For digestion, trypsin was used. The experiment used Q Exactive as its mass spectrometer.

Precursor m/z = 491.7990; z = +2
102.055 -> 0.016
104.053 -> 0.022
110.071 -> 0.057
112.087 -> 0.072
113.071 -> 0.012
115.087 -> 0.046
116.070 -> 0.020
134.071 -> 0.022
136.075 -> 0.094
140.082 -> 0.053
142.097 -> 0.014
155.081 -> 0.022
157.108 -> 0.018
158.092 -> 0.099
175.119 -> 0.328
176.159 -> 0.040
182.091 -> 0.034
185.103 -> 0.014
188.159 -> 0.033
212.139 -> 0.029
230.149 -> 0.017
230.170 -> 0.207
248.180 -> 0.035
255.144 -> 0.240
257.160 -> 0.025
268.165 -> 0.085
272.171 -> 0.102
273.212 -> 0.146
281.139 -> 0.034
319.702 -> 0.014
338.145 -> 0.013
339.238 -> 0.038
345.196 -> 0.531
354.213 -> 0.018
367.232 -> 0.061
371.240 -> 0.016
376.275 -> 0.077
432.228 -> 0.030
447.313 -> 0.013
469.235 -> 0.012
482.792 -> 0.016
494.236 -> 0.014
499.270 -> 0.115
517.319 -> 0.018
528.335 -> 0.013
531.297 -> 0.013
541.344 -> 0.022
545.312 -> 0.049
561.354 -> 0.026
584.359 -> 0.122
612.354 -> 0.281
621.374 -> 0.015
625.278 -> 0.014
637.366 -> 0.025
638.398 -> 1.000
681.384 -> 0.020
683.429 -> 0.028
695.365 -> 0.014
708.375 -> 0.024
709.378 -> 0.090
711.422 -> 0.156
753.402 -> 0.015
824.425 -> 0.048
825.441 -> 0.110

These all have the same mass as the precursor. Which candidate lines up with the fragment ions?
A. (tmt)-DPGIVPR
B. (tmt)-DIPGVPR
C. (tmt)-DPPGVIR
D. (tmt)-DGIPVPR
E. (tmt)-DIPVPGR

A

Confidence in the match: 99%
What each peak is: R-NH3 immonium 112.087; int. PG 155.081; y1-H2O 157.108; y1-NH3 158.092; y1 175.119; cleaved tag 230.170; y2-NH3 255.144; int. PGI 268.165; y2 272.171; y6++ 319.702; b1 345.196; y3-NH3 354.213; int. PGIV 367.232; y3 371.240; prec-H2O++ 482.792; b3 499.270; y5 541.344; a4 584.359; b4 612.354; y6-NH3 621.374; y6 638.398; a5 683.429; b5 711.422